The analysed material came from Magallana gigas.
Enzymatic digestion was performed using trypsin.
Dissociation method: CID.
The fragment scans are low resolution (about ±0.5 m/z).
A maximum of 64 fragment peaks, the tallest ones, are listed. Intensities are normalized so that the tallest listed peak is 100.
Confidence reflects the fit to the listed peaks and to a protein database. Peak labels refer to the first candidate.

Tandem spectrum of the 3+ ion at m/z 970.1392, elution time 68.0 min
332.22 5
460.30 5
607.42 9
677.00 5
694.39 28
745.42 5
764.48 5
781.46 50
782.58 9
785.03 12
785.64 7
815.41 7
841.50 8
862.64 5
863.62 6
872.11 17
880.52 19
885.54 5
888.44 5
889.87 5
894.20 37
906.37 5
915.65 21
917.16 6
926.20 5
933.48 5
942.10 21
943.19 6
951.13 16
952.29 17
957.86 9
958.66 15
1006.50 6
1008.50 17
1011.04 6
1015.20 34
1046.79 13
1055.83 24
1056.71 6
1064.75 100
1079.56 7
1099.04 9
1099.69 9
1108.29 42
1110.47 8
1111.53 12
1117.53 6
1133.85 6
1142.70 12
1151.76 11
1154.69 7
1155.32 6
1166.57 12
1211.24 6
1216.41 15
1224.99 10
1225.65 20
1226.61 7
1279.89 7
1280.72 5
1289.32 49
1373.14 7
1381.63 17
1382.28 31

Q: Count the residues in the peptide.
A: 27 residues long.

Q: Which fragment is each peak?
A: y_3 (332.22), y_4 (460.30), y_5 (607.42), y_6 (694.39), y_7 (781.46), y_7 iso1 (782.58), b_15 2+ (815.41), b_16 2+ (872.11), y_8 (880.52), b_9 (888.44), b_17 2+ (915.65), b_18-H2O 2+ (942.10), b_18 2+ (951.13), y_9 (1008.50), y_18 2+ (1011.04), b_19 2+ (1015.20), y_19 2+ (1046.79), b_20-H2O 2+ (1055.83), b_20 2+ (1064.75), y_10 (1079.56), b_21-H2O 2+ (1099.04), b_21 2+ (1108.29), y_20 2+ (1111.53), b_22-H2O 2+ (1142.70), b_22 2+ (1151.76), y_21 2+ (1154.69), y_11 (1166.57), y_22 2+ (1211.24), b_23 2+ (1224.99), b_24 2+ (1289.32), b_26 2+ (1381.63)

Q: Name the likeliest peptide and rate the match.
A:
- AAESELSEANERVNELSAQVSSFQGQK (prob. 90%)

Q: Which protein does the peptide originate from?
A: Paramyosin (CGI_10025110, K1R1B3), residues 440 to 466; it is shared, with other genes numbering 1.

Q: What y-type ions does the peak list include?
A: y3, y4, y5, y6, y7, y8, y9, y10, y11, y18, y19, y20, y21 and y22.

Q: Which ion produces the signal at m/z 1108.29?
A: For m/z 1108.29, the assignment is b_21 2+: the first 21 residues (AAESELSEANERVNELSAQVS), charge 2+.

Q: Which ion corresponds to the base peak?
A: The peak at m/z 1064.75 is b_20 2+: the first 20 residues (AAESELSEANERVNELSAQV), charge 2+.